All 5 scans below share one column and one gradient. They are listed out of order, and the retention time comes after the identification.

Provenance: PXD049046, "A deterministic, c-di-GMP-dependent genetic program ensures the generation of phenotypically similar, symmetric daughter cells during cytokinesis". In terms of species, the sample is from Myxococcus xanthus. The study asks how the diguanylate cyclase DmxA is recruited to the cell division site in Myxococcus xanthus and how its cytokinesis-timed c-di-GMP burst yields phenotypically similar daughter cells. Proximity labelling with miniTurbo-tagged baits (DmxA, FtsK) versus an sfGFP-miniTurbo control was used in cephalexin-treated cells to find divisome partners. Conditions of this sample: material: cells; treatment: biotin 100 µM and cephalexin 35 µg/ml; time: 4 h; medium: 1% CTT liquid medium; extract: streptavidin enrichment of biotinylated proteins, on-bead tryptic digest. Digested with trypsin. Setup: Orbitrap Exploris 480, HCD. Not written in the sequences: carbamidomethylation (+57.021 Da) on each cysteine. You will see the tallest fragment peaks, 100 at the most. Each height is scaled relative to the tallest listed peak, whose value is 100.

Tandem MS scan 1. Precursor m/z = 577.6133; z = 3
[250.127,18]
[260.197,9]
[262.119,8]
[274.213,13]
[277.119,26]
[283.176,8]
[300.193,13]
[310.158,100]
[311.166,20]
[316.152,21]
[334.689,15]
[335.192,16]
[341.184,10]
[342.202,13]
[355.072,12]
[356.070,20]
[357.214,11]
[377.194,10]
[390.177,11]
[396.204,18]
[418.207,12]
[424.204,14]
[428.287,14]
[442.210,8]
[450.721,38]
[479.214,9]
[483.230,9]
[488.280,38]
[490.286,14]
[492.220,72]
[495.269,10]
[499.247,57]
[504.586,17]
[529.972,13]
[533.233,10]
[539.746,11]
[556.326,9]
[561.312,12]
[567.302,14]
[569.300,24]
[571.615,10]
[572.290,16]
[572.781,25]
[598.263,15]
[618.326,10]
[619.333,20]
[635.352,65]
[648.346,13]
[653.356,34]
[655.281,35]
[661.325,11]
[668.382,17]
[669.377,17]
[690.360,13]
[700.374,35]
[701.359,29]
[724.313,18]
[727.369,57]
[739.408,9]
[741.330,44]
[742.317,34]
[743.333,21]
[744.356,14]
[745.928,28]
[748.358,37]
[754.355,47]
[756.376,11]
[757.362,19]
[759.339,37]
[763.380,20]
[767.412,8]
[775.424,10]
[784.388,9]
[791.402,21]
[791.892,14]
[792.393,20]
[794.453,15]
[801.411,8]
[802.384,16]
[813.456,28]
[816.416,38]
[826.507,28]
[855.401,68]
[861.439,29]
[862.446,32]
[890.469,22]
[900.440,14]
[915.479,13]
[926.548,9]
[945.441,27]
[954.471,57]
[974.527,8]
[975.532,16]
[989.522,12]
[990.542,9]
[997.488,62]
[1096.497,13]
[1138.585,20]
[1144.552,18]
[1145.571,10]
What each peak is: y3-NH3 = 357.214; b3 = 377.194; y4 = 488.280; b4 = 492.220; y6^2 = 495.269; b7-H2O^2 = 539.746; parent-H2O^3 = 571.615; y5-NH3 = 618.326; y5 = 635.352; b5 = 655.281; b6-H2O = 724.313; b6 = 742.317; b10^2 = 743.333; y6 = 989.522; b7 = 1096.497
Proposed sequence: RGYDYSK(+226.08)FNQVK (confidence 0.90)
Elution time: 21.5 minutes

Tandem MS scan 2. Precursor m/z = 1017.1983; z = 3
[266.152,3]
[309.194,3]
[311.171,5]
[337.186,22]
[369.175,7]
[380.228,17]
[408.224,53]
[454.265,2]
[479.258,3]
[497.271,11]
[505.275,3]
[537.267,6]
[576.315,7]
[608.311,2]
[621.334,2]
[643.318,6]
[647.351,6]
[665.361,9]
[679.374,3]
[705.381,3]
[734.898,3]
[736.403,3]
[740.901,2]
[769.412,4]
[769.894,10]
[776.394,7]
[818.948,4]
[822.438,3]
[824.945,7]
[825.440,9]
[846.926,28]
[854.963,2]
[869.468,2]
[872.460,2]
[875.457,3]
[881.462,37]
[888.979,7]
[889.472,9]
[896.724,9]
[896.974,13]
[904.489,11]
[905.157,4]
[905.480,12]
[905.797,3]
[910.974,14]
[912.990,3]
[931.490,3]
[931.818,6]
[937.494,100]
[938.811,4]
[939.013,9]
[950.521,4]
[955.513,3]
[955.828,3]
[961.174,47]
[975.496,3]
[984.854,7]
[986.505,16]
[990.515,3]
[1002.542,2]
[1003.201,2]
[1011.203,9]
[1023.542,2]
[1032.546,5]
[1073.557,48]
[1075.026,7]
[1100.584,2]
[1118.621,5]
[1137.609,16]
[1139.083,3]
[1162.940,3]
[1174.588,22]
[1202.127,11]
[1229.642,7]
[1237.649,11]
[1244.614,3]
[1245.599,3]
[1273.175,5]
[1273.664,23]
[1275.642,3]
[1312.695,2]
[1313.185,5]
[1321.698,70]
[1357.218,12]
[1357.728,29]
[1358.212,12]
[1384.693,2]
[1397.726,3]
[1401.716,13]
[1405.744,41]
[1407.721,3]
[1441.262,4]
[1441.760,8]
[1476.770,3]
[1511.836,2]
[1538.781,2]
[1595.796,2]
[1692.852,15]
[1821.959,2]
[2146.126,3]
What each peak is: int PAP = 266.152; a4 = 309.194; int AAPA = 311.171; b4 = 337.186; int PAAE = 369.175; a5 = 380.228; b5 = 408.224; int EKPV = 454.265; int PAAEK = 497.271; b6 = 505.275; y9^2 = 537.267; b7 = 576.315; y5 = 643.318; b8 = 647.351; b14^2 = 679.374; y13^2 = 769.894; b9 = 776.394; b17^2 = 824.945; b17^2 M+1 = 825.440; y15^2 = 846.926; b18^2 = 888.979; y7 = 889.472; b10 = 904.489; y16^2 = 910.974; y26^3 = 937.494; y27^3 = 961.174; y17^2 = 975.496; y28^3 = 984.854; y8 = 986.505; parent-H2O^3 = 1011.203; b21-H2O^2 = 1023.542; b21^2 = 1032.546; y9 = 1073.557; y20^2 = 1137.609; y10 = 1174.588; y21^2 = 1202.127; b13 = 1229.642; y22^2 = 1237.649; y23^2 = 1273.175; y11 = 1273.664; y24-H2O^2 = 1312.695; y24-NH3^2 = 1313.185; y24^2 = 1321.698; y25^2 = 1357.218; b14 = 1357.728; y12-NH3 = 1384.693; y12 = 1401.716; y26^2 = 1405.744; y27^2 = 1441.262; y27^2 M+1 = 1441.760; y28^2 = 1476.770; b16 = 1511.836; y13 = 1538.781; y14 = 1595.796; y15 = 1692.852; y19 = 2146.126
Proposed sequence: PAAPAPAAEKPVEKPGHQVTSPFVGTFYR (confidence 0.99)
Elution time: 25.1 minutes

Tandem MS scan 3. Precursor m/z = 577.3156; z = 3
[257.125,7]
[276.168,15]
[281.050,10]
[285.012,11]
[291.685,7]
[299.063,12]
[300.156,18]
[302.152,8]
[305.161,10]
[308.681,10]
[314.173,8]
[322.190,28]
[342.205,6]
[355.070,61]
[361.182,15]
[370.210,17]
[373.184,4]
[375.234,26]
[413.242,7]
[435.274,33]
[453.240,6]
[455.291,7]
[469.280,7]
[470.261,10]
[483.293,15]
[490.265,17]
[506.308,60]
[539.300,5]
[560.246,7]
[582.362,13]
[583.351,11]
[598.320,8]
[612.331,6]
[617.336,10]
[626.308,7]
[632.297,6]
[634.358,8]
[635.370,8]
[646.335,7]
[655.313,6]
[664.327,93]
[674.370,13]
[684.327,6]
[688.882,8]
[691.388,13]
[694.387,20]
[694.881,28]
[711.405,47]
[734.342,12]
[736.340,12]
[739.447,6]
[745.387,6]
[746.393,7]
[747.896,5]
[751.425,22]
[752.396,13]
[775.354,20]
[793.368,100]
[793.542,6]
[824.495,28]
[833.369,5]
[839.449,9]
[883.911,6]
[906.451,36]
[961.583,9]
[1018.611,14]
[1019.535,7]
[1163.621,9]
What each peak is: int QQ = 257.125; y2 = 276.168; int IVE = 342.205; b3 = 370.210; y3 = 375.234; int IVEI = 455.291; int QQIV = 469.280; int QIVE = 470.261; b4 = 483.293; y4 = 490.265; b5 = 582.362; y6 = 664.327; b6-NH3 = 694.387; b6 = 711.405; y7-H2O = 775.354; y7 = 793.368; b7 = 824.495; y8 = 906.451; y9 = 1019.535
Proposed sequence: LQQIVEILESSDVTR (confidence 0.99)
Elution time: 32.3 minutes

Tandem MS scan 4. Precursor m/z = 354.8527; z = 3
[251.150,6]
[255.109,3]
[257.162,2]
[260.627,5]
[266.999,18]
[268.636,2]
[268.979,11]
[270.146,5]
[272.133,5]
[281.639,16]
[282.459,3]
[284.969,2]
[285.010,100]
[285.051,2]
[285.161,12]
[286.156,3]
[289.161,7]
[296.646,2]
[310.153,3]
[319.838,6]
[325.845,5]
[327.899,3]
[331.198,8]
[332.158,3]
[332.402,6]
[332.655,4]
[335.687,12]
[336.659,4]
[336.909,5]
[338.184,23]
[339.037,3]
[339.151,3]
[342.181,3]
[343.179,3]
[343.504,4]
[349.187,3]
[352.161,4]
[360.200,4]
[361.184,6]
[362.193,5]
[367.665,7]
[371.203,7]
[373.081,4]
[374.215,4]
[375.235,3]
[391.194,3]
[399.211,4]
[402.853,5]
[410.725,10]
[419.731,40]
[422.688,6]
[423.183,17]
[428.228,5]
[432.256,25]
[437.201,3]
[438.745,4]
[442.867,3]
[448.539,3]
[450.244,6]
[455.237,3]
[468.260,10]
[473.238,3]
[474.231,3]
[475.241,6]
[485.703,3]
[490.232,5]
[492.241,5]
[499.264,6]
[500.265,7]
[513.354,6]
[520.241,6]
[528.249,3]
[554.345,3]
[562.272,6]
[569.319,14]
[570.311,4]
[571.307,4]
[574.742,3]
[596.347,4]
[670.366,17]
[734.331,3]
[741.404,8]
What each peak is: y2-NH3 = 257.162; int PAT = 270.146; y5^2 = 285.161; int ATH = 310.153; y9^3 = 325.845; y6^2 = 335.687; y7-H2O^2 = 362.193; y7^2 = 371.203; y3 = 375.235; y8-H2O^2 = 410.725; y8^2 = 419.731; y4 = 432.256; y5 = 569.319; y6 = 670.366; y7 = 741.404
Proposed sequence: SHPATHGTVR (confidence 0.99)
Elution time: 8.0 minutes

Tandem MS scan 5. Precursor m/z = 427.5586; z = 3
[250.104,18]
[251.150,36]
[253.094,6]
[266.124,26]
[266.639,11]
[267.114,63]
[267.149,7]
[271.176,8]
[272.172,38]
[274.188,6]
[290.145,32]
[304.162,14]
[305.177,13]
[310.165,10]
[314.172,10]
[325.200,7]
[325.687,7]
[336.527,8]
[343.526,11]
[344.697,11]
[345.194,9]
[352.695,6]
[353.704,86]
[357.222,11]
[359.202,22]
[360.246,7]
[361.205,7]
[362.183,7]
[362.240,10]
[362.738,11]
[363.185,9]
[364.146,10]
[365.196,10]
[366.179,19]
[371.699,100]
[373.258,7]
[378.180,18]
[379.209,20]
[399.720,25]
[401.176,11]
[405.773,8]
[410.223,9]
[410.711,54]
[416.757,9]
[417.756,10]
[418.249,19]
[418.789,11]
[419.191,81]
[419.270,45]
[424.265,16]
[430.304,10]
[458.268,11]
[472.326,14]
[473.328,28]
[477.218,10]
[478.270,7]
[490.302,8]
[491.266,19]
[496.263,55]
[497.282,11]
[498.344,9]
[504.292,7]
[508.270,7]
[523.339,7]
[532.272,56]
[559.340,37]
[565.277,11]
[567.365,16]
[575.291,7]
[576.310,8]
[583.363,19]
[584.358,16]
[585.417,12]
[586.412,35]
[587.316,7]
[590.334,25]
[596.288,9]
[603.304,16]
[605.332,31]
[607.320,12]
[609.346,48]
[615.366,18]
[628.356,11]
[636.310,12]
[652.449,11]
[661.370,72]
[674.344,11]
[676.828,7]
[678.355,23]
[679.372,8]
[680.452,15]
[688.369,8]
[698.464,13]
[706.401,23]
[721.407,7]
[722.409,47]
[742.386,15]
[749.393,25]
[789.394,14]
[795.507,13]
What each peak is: y4^2 = 266.639; y2 = 290.145; b5^2 = 304.162; int AIE = 314.172; b3-NH3 = 362.183; int HID = 366.179; b3 = 379.209; y3-H2O = 401.176; y3 = 419.191; b9^2 = 496.263; y4 = 532.272; y10-H2O^2 = 575.291; y5 = 603.304; b5 = 607.320; y6 = 674.344; b6 = 678.355; b7 = 749.393
Proposed sequence: LQHIDAAIEDR (confidence 0.99)
Elution time: 14.9 minutes